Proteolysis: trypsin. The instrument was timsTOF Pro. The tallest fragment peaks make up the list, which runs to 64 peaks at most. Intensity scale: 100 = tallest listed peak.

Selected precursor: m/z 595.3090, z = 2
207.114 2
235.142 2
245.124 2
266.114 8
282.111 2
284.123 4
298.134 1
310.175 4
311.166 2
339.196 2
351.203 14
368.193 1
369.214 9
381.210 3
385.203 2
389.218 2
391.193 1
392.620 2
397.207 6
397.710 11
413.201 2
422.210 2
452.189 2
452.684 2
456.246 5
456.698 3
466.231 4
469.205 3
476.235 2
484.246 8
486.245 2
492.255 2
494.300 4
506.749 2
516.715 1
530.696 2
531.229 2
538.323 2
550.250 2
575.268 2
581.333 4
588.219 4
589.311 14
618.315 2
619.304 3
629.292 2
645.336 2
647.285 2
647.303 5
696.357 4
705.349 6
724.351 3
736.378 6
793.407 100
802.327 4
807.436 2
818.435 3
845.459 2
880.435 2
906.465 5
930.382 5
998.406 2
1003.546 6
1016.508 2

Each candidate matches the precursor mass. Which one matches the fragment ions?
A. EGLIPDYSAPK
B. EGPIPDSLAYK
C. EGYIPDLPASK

B

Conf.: 99%
Peak annotations: y2 = 310.175 | y3 = 381.210 | y4 = 494.300 | y5 = 581.333 | y6 = 696.357 | y7 = 793.407 | y9 = 1003.546 | b3 = 284.123 | b4 = 397.207 | b9 = 880.435 | b3-18 = 266.114 | a4 = 369.214 | internal IPDS = 413.201 | internal PDSLAY = 647.303